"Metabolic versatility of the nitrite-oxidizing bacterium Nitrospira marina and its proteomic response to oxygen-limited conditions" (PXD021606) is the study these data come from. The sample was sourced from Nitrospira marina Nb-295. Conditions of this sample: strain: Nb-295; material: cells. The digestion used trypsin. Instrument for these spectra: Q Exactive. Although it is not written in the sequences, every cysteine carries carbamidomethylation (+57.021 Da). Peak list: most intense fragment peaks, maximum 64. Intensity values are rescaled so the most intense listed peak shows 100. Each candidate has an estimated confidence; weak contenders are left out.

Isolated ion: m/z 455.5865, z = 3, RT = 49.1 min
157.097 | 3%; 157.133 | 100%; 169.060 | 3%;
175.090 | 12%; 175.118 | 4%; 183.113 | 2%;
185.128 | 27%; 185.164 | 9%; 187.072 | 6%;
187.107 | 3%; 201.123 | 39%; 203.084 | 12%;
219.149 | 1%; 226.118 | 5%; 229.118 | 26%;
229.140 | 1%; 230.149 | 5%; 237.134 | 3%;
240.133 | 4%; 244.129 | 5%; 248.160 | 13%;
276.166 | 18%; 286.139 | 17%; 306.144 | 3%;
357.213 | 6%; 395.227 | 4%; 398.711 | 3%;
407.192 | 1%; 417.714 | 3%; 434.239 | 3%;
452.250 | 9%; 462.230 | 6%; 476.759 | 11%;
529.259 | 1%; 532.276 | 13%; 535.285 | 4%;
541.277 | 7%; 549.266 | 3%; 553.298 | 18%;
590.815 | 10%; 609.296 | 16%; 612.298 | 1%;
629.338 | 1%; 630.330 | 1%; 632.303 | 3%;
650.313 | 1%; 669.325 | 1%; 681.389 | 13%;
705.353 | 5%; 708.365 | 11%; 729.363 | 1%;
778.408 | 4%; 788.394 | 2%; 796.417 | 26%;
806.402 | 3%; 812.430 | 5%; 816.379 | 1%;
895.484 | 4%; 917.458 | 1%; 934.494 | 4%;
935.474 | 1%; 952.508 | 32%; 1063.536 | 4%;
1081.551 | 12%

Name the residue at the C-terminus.
Lysine, written K.

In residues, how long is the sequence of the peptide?
Its length is 13 residues.

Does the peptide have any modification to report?
No, none.

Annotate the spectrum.
248.160: y2 +TK | 395.227: y3 +F | 452.250: y4 +G | 553.298: y5 +T | 681.389: y6 +K | 796.417: y7 +D | 398.711: y7++ | 895.484: y8 +V | 952.508: y9 +G | 476.759: y9++ | 1081.551: y10 +E | 541.277: y10++ | 590.815: y11++ +V | 185.128: b2 +AI | 230.149: y2-H2O | 434.239: y4-H2O | 535.285: y5-H2O | 778.408: y7-H2O | 934.494: y9-H2O | 935.474: y9-NH3 | 1063.536: y10-H2O | 532.276: y10-H2O++ | 157.133: a2 | 157.097: int. GV | 169.060: int. EG-H2O | 187.072: int. EG | 201.123: int. VE-CO | 229.118: int. VE | 244.129: int. DK | 286.139: int. VEG | 306.144: int. TGF | 407.192: int. TGFT

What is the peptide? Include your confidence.
AIVEGVDKTGFTK
Reliability: near certain, 99%